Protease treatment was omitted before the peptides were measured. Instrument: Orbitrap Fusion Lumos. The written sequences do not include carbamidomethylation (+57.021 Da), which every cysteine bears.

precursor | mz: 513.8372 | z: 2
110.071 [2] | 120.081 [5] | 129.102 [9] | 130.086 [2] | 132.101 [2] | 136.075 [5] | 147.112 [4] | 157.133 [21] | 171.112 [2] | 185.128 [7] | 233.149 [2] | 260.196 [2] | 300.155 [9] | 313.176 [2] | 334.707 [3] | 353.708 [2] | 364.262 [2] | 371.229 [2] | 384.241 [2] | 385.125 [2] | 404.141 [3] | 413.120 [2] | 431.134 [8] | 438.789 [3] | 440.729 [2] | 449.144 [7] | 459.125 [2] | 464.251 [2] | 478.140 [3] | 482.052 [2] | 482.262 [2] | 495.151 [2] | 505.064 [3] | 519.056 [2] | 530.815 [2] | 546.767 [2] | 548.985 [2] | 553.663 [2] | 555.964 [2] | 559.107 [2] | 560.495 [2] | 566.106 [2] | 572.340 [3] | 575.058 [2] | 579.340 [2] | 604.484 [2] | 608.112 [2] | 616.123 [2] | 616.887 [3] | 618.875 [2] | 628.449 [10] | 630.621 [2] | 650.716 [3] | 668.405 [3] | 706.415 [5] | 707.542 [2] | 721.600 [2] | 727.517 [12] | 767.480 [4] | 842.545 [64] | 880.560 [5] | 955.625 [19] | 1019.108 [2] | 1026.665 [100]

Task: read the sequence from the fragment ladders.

The precursor's neutral mass is 1025.660 Da, given m/z 513.8372 and charge 2+.

The y series is read from the C-terminus and starts from water plus a proton (19.018):
y1 147.112: +128.094 = K
y2 260.196: +113.084 = L/I
y? 628.449: +368.253 = a stretch that the mass alone does not identify
y? 727.517: +99.068 = V
y? 842.545: +115.028 = D
y? 955.625: +113.080 = L/I
Whole peptide (MH+) minus the last y ion: 71.04 = A

b series, reading in from the N-terminus, initial value a proton (1.007):
b2 185.128: +184.121 = possibly A + L/I
b3 300.155: +115.027 = D
b? 668.405: +368.250 = a stretch that the mass alone does not identify
b? 767.480: +99.075 = V
b? 880.560: +113.080 = L/I
From the last b ion up to MH+ less water: 128.10 = K

Between the cleavages of b 668.405 and y 628.449, by the precursor mass: 269.18 = possibly L/I + R

The steps fix ALDV<gap 269.18>VLK, where a mass stands for residues that they leave open. Each L may be isoleucine.

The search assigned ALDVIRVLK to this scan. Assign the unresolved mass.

IR weighs 269.185, for the gap of 269.18.
Total: 1025.660 Da calculated, 1025.660 Da from the precursor.

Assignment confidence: 0.99
Ions assigned:
y1-H2O 129.102
y1-NH3 130.086
y1 147.112
a2 157.133
b2 185.128
y2 260.196
b3 300.155
b6^2 334.707
y6^2 364.262
b7^2 384.241
y5 628.449
b6 668.405
y6 727.517
b7 767.480
y7 842.545
b8 880.560
y8 955.625
precursor 1026.665